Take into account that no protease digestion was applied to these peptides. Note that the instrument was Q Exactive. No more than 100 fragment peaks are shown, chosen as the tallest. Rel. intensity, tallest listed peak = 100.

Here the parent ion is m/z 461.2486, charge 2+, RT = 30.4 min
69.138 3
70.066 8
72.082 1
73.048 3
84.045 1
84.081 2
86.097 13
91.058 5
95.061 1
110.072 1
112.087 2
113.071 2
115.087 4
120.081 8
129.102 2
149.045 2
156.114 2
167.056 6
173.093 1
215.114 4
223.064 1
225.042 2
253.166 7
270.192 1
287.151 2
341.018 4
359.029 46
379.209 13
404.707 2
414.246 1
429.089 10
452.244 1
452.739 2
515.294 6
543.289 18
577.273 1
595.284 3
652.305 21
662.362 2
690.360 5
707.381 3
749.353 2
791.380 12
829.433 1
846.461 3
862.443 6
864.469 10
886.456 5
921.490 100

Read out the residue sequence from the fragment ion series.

The precursor ion at m/z 461.2486 carries charge 2+, so its neutral mass is 920.483 Da.

y series, C-terminal residue first, counted from water plus a proton (19.018):
y? 379.209: +360.191 = residues left unassigned
y? 595.284: +216.075 = possibly C + L/I, or D + T, or E + S
y? 652.305: +57.021 = G
From the last y ion to the whole peptide (MH+): 269.18 = possibly L/I + R

b ladder, starting at 1.007 for a proton, read from the N-terminus:
b2 270.192: +269.185 = possibly L/I + R
b4 414.246: +144.054 = possibly G + S
b5 543.289: +129.043 = E
b6 690.360: +147.071 = F
b7 846.461: +156.101 = R
Beyond the last b ion, up to the whole peptide (MH+, less water): 57.02 = G

Across the two ladders, b 414.246 to the complement of y 595.284: 87.03 = S

The steps fix [269.185 Da]GSEFRG, where a mass stands for residues that they leave open.

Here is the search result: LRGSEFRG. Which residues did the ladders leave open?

LR weighs 269.185, for the gap of 269.185.
Whole peptide: calculated 920.483 Da, measured 920.483.

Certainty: 0.99
Peak identities:
m/z 84.045: immonium E-H2O
m/z 86.097: immonium L/I
m/z 112.087: immonium R-NH3
m/z 120.081: immonium F
m/z 215.114: y2-NH3
m/z 253.166: b2-NH3
m/z 270.192: b2
m/z 379.209: y3
m/z 404.707: y7^2
m/z 414.246: b4
m/z 452.244: p-H2O^2
m/z 452.739: p-NH3^2
m/z 515.294: a5
m/z 543.289: b5
m/z 577.273: y5-H2O
m/z 595.284: y5
m/z 652.305: y6
m/z 662.362: a6
m/z 690.360: b6
m/z 791.380: y7-NH3
m/z 829.433: b7-NH3
m/z 846.461: b7
m/z 921.490: p